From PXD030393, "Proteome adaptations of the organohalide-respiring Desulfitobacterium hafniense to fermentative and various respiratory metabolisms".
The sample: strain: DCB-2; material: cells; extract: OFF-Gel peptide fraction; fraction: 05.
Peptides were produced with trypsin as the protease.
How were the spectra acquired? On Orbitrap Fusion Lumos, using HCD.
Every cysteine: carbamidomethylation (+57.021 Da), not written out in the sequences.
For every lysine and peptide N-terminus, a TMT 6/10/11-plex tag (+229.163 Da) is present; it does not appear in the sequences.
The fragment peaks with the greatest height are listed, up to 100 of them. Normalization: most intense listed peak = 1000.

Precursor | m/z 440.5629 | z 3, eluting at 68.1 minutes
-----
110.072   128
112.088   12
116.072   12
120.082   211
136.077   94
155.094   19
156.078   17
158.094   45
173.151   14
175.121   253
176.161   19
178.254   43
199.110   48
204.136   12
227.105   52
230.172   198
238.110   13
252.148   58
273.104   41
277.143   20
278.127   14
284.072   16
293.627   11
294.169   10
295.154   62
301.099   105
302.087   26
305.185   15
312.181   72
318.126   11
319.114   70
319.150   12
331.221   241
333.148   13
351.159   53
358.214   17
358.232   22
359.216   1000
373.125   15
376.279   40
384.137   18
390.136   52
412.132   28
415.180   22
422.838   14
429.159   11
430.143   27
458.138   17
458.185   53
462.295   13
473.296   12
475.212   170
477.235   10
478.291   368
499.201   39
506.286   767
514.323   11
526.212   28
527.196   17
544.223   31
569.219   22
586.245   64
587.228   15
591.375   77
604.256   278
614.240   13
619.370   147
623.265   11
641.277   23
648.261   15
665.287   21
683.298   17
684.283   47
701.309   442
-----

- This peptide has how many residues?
  Its length is 8 residues.

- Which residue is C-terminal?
  It is arginine (R).

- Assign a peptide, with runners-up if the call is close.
  * EFLPEM(diox)HR, 0.90

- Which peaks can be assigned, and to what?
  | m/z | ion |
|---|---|
| 110.07 | imm. H |
| 112.09 | imm. R-NH3 |
| 120.08 | imm. F |
| 158.09 | y1-NH3 |
| 175.12 | y1 |
| 199.11 | int. PE-CO |
| 227.11 | int. PE |
| 230.17 | intact tag |
| 238.11 | y3^2 |
| 273.10 | int. M(diox)H-CO |
| 293.63 | y4-H2O^2 |
| 294.17 | y2-H2O |
| 295.15 | y2-NH3 |
| 301.10 | int. M(diox)H |
| 312.18 | y2 |
| 331.22 | a1 |
| 351.16 | y5^2 |
| 358.21 | int. FLP |
| 359.22 | b1 |
| 390.14 | int. PEM(diox) |
| 412.13 | int. EM(diox)H-H2O |
| 430.14 | int. EM(diox)H |
| 458.19 | y3-NH3 |
| 475.21 | y3 |
| 478.29 | a2 |
| 506.29 | b2 |
| 527.20 | int. PEM(diox)H |
| 586.25 | y4-H2O |
| 587.23 | y4-NH3 |
| 591.38 | a3 |
| 604.26 | y4 |
| 619.37 | b3 |
| 683.30 | y5-H2O |
| 684.28 | y5-NH3 |
| 701.31 | y5 |